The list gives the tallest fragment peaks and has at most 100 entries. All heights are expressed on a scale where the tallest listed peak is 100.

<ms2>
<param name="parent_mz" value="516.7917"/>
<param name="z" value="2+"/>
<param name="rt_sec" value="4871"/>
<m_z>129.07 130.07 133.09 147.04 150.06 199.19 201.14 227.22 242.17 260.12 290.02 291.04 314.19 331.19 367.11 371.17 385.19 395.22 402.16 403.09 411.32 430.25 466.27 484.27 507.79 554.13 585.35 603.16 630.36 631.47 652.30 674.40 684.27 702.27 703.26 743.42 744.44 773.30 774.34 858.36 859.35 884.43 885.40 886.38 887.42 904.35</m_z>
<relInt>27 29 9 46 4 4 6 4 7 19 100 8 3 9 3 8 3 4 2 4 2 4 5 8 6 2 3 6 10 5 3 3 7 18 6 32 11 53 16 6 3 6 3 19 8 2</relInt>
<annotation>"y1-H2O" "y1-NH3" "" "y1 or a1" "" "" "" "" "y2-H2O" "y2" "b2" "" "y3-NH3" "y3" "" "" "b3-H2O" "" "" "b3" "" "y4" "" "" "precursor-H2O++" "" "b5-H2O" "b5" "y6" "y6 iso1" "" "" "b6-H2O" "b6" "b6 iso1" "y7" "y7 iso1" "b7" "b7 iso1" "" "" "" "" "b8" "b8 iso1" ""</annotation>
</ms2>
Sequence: (carb)-MDIISVALK
Confidence: 85%
Alternatives: nothing close
PTMs: carbamylation on the N-terminus
Molecular formula: C45H81N11O14S
Calculated mass: 1031.5685 Da
Precursor mass error: +0.3 ppm
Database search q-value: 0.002
Order taken from the database: M1-D2, I4-S5

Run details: The peptides come from proteins digested with trypsin. Instrument: Orbitrap Fusion (fragmentation by HCD). Fragment m/z values are accurate only to about 0.5.